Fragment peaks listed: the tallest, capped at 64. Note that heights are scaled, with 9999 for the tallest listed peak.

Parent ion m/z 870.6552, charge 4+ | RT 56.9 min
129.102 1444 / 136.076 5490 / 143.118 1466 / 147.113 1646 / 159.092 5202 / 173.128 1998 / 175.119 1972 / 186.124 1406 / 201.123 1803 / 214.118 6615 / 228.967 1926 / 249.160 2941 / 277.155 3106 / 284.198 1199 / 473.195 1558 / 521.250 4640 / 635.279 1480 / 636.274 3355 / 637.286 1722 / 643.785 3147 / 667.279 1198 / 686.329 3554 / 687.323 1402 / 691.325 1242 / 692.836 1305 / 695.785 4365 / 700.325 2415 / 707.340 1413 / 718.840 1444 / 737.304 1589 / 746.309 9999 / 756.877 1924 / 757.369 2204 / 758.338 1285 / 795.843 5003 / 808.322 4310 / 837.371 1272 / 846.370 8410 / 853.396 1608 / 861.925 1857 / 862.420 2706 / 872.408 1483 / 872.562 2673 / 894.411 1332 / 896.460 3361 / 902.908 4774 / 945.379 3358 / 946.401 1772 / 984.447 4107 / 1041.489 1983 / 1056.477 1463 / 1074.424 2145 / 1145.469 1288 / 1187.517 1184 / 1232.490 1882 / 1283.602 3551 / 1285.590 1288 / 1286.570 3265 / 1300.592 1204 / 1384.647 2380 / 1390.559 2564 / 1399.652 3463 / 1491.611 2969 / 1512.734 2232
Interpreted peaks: 175.119 is y1+ +R | 521.250 is y5+ | 636.274 is y6+ +D | 808.322 is y8+ +GD | 945.379 is y9+ +H | 473.195 is y9++ | 1074.424 is y10+ +E | 1145.469 is y11+ +A | 1232.490 is y12+ +S | 667.279 is y13++ +T | 1390.559 is y14+ +G | 695.785 is y14++ | 1491.611 is y15+ +T | 746.309 is y15++ | 795.843 is y16++ +V | 846.370 is y17++ +T | 902.908 is y18++ +L | 984.447 is y19++ +Y | 1056.477 is y30+++ | 214.118 is b2+ +VN | 1286.570 is b12+ | 643.785 is b12++ | 1399.652 is b13+ +I | 700.325 is b13++ | 1512.734 is b14+ +L | 756.877 is b14++ | 737.304 is y15-H2O++ | 837.371 is y17-H2O++ | 635.279 is b12-NH3++ | 691.325 is b13-H2O++ | 186.124 is a2+ | 173.128 is int(TV-CO) | 201.123 is int(TV) | 249.160 is int(LY-CO) | 277.155 is int(LY) | 284.198 is int(GIL) | 136.076 is Imm-Y
Proposed peptide: VNVN(deam)TGDREDQGILYLTVTGTSAEHGDDGMTGR [80%]; or VNVNTGDREDQ(deam)GILYLTVTGTSAEHGDDGMTGR [10%]
Observed mass: 3478.592 Da

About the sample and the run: Proteins were cut into peptides with trypsin. Measured on Orbitrap Exploris 480 (HCD).